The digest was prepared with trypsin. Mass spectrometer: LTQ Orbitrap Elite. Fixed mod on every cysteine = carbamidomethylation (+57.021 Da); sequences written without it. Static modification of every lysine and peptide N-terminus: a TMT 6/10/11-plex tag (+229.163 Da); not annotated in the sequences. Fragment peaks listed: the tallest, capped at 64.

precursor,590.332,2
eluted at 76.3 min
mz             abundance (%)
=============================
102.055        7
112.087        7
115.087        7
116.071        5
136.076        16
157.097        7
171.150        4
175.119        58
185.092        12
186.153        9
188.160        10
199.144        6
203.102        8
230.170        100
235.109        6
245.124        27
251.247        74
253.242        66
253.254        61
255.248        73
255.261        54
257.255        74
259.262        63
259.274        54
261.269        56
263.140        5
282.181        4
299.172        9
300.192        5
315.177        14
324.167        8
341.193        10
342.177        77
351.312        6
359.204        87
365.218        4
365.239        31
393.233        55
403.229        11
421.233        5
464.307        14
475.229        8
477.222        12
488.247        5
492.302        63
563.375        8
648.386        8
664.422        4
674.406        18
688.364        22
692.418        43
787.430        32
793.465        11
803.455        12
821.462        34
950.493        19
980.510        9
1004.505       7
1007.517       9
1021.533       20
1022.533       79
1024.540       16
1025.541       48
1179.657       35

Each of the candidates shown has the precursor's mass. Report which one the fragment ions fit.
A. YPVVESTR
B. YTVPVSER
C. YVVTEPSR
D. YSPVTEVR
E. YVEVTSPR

The answer is C. In terms of matched b and y ions, the counts are 3 for A, 3 for B, 9 for C, 4 for D and 7 for E.

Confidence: near certain, 98%
Ion assignments: 175.119 y1, 359.204 y3, 488.247 y4, 688.364 y6, 787.430 y7, 393.233 b1, 492.302 b2, 692.418 b4, 821.462 b5, 245.124 y2-NH3, 341.193 y3-H2O, 342.177 y3-NH3, 674.406 b4-H2O, 803.455 b5-H2O, 365.239 a1, 464.307 a2, 563.375 a3, 664.422 a4, 793.465 a5, 1179.657 prec, 282.181 internal-VVT-H2O, 300.192 internal-VVT, 102.055 imm E, 112.087 imm R-NH3, 136.076 imm Y, 230.170 intact tag